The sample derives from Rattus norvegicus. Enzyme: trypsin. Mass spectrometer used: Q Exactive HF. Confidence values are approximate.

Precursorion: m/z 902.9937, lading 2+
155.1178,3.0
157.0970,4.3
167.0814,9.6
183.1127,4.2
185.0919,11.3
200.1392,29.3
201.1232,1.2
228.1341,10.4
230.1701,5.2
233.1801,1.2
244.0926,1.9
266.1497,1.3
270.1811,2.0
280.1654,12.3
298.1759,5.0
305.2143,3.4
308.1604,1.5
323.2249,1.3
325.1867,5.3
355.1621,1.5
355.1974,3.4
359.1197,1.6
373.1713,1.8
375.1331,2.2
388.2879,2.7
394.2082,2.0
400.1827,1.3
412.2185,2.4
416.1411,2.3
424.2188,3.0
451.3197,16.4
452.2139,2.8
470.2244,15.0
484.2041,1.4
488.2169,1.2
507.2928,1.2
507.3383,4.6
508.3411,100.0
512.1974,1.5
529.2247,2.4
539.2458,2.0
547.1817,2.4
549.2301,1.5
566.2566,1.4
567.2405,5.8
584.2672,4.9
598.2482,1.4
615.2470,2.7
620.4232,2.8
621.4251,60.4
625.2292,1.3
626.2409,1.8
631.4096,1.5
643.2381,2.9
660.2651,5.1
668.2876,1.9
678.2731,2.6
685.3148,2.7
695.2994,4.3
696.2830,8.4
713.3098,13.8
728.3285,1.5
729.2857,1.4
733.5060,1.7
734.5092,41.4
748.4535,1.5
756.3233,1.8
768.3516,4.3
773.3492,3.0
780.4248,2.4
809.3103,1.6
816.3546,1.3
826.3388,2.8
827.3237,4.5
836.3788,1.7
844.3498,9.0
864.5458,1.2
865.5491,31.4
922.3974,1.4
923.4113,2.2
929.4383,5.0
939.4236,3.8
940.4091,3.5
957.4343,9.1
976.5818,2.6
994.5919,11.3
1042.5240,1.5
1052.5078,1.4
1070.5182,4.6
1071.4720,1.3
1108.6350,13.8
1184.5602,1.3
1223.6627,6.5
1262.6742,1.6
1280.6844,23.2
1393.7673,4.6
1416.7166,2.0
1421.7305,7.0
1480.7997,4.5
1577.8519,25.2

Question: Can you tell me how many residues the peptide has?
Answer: The peptide is 14 residues long.

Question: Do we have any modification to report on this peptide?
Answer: Yes, it has a TMTpro tag on K14.

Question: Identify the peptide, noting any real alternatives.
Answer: NLPSLGDNEMLIGK(tmtpro) - confident, 99%

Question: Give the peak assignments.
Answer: 157.0970 -> internal-PS-CO; 167.0814 -> internal-PS-H2O; 183.1127 -> internal-SL-H2O; 185.0919 -> internal-PS; 200.1392 -> a2; 201.1232 -> internal-SL; 228.1341 -> b2; 244.0926 -> internal-NE; 280.1654 -> internal-LPS-H2O; 298.1759 -> internal-LPS; 305.2143 -> cleaved tag; 308.1604 -> b3-NH3; 325.1867 -> b3; 355.1974 -> internal-PSLG; 359.1197 -> internal-DNE; 373.1713 -> internal-SLGD; 375.1331 -> internal-NEM; 394.2082 -> b4-H2O; 400.1827 -> internal-LGDN; 412.2185 -> b4; 416.1411 -> internal-GDNE; 451.3197 -> y1; 470.2244 -> internal-PSLGD; 488.2169 -> internal-NEML; 507.2928 -> b5-H2O; 508.3411 -> y2; 584.2672 -> internal-PSLGDN; 621.4251 -> y3; 734.5092 -> y4; 780.4248 -> y12-H2O²⁺; 865.5491 -> y5; 923.4113 -> b9-NH3; 976.5818 -> y6-H2O; 994.5919 -> y6; 1071.4720 -> b10; 1108.6350 -> y7; 1184.5602 -> b11; 1223.6627 -> y8; 1262.6742 -> y9-H2O; 1280.6844 -> y9; 1393.7673 -> y10; 1480.7997 -> y11; 1577.8519 -> y12

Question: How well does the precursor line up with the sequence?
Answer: A theoretical m/z of 902.9935 puts the error at +0.2 ppm.